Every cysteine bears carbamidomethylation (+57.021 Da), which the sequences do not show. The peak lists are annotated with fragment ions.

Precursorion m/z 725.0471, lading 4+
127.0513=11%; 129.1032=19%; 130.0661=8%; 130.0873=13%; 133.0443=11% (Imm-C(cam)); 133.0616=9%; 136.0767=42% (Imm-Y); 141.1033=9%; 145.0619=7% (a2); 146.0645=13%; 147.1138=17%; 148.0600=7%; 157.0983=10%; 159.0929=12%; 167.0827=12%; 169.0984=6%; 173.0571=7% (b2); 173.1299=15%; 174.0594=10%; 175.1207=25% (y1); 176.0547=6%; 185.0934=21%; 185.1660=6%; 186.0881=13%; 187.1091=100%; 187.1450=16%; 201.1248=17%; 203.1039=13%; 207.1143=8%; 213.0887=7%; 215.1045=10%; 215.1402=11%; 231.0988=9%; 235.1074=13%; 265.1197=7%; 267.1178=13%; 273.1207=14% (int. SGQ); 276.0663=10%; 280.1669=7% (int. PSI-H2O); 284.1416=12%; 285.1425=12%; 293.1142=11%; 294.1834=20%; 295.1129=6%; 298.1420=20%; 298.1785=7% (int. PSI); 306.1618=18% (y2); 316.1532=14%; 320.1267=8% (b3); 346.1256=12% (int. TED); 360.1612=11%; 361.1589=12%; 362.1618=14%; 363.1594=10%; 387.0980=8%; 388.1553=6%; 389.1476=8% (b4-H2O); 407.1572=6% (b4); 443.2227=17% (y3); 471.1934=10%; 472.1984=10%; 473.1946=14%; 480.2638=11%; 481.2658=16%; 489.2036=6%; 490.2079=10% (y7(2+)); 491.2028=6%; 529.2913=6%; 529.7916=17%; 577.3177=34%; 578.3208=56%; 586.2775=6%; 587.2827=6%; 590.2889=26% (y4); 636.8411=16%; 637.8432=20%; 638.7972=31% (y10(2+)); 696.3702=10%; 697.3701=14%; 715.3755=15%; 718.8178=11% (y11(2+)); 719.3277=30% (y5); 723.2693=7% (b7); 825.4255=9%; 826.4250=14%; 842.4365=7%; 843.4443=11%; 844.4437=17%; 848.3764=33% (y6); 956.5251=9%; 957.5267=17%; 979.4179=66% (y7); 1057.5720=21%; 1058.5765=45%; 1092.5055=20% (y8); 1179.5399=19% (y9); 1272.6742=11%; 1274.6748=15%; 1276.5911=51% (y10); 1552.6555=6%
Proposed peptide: GDFSGQMYETTEDCPSIMEQ[Deamidated]FHMR (prob. 99%)
Chemical formula: C121H177N31O44S4 | Calculated mass: 2896.1449 Da | Precursor mass error: +5.0 ppm | Explained intensity: 32% | Backbone bonds with an ion: 15 of 23 | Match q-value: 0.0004 | Source protein: Gamma-crystallin S (CRYGS, P22914) | Protein positions: 102-125 | Organism: Homo sapiens

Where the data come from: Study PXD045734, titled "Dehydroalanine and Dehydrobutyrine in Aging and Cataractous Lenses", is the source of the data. Species sampled: Homo sapiens. Experimental condition: material: lens fiber cells; extract: urea-insoluble fraction. The peptides come from proteins digested with trypsin. Instrument: Q Exactive (fragmentation by HCD).